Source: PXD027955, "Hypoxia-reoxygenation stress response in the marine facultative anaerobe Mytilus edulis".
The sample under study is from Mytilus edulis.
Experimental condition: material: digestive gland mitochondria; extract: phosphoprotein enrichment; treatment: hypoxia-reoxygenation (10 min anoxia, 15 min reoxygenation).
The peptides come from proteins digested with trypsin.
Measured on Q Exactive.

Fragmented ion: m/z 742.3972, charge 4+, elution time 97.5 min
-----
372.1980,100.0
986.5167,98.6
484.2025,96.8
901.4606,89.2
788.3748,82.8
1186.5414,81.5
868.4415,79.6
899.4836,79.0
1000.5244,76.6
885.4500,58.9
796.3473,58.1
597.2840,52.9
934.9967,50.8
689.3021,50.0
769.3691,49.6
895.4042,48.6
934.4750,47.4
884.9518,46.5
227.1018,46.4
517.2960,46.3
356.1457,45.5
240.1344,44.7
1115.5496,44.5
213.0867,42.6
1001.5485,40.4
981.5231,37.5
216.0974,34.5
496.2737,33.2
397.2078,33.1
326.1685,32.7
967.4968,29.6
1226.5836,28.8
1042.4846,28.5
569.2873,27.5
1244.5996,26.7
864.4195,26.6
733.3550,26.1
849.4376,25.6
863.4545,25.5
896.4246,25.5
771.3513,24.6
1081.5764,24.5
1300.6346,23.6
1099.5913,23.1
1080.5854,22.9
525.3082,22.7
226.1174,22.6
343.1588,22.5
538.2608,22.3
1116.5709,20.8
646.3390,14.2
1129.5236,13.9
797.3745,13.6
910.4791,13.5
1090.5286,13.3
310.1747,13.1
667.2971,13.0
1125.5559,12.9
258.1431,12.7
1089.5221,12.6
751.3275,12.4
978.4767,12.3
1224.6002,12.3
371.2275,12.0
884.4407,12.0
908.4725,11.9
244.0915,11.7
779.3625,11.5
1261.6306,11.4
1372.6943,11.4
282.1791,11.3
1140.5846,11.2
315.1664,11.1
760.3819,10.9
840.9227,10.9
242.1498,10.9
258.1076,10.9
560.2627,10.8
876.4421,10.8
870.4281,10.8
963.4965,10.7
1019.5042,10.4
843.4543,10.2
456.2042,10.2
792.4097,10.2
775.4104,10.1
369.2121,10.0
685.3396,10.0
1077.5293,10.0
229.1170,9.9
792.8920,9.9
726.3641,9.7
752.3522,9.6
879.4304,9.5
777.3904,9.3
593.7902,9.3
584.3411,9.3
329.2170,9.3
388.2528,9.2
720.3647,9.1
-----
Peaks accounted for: y3 +QIK 388.2528, y4 +E 517.2960, y5 +E 646.3390, y6^2 +P 372.1980, y8 +GV 899.4836, y9 +S 986.5167, y10 +L 1099.5913, b5 560.2627, b6 +E 689.3021, b7 +V 788.3748, b8 +I 901.4606, b9 +V 1000.5244, b10 +D 1115.5496, b11 +E 1244.5996, b12 +K 1372.6943, b14^2 +PD 792.8920, b15^2 +L 849.4376, b16^2 +A 884.9518, b17^2 +V 934.4750, y3-NH3 371.2275, y5-NH3^2 315.1664, y6-NH3 726.3641, y10-H2O 1081.5764, b7-NH3 771.3513, b8-NH3 884.4407, b11-H2O 1226.5836, b15-NH3^2 840.9227, b16-NH3^2 876.4421, a7 760.3819, internal LSG-H2O 240.1344, internal LSG 258.1431, internal PDL 326.1685, internal NEV 343.1588, internal PEE 356.1457, internal PDLA 397.2078, internal PEEQ 484.2025, internal PDLAV 496.2737, internal PEEQI 597.2840, b16^2 isotope 885.4500
Sequence: TSEKNEVIVDEKPDLAVLSGVPEEQIK
Estimated confidence: 99%
Mods: none | Precursor mass error: +3.4 ppm | Intensity explained: 53% | Cleavages seen: 18 of 26 | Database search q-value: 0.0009 | Organism: Mytilus edulis | Neutral mass: 2965.560 Da | Peptide ends: one end was not made by the enzyme | Order not shown by the fragments: T1-N5, P13-D14, G20-V21, Q25-K27